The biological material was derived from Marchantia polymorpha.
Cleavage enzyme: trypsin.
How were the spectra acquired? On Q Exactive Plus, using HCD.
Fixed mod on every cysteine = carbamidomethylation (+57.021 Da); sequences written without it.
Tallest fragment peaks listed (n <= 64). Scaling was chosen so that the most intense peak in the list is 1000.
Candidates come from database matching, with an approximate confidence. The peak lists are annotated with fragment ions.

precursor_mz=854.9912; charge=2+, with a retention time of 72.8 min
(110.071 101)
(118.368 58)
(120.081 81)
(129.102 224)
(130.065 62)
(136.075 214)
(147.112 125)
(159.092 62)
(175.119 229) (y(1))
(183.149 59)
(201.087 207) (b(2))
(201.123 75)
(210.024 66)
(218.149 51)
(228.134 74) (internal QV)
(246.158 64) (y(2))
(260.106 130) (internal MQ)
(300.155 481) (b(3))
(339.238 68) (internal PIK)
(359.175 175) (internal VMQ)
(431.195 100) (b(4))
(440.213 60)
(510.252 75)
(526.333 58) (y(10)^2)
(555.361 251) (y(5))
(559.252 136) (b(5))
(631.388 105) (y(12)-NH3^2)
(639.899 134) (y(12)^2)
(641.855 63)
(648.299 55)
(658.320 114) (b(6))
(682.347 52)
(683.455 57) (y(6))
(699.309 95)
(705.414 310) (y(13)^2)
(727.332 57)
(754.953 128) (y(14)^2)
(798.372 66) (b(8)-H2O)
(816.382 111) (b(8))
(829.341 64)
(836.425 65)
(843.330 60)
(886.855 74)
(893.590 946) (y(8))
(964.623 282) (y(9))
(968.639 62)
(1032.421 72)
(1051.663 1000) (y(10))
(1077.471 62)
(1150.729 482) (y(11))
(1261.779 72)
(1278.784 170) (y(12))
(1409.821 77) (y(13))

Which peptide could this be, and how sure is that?
AEVMQVSAPIKPIVAR (99%)

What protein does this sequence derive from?
GYF domain-containing protein (AXG93_1962s1710, A0A176WEG7), residues 1649 to 1664.

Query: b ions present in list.
b2, b3, b4, b5, b6 and b8.